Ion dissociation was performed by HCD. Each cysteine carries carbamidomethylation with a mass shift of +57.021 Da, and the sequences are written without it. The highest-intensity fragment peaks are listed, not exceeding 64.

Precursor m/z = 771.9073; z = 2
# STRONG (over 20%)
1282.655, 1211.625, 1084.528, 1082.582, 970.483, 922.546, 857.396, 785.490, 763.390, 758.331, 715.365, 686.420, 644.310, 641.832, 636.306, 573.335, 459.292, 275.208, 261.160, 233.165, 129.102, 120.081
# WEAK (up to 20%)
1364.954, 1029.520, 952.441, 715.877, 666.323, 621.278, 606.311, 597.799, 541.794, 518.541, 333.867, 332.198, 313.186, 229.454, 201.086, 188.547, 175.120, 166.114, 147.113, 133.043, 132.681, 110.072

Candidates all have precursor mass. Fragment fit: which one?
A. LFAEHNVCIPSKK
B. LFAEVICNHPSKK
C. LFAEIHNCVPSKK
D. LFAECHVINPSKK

Best fit: D
Count of matched b and y ions: 13 for A, 13 for B, 13 for C and 21 for D.

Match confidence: very high
Ions assigned: 147.113 -> y1 | 275.208 -> y2 | 459.292 -> y4 | 573.335 -> y5 | 686.420 -> y6 | 785.490 -> y7 | 922.546 -> y8 | 1082.582 -> y9 | 541.794 -> y9(2+) | 1211.625 -> y10 | 606.311 -> y10(2+) | 1282.655 -> y11 | 641.832 -> y11(2+) | 715.365 -> y12(2+) | 261.160 -> b2 | 332.198 -> b3 | 621.278 -> b5 | 758.331 -> b6 | 857.396 -> b7 | 970.483 -> b8 | 1084.528 -> b9 | 129.102 -> y1-H2O | 597.799 -> y10-NH3(2+) | 233.165 -> a2 | 763.390 -> precursor-NH3(2+) | 201.086 -> internal AE | 313.186 -> internal PSK | 110.072 -> H immonium | 120.081 -> F immonium | 133.043 -> C(cam) immonium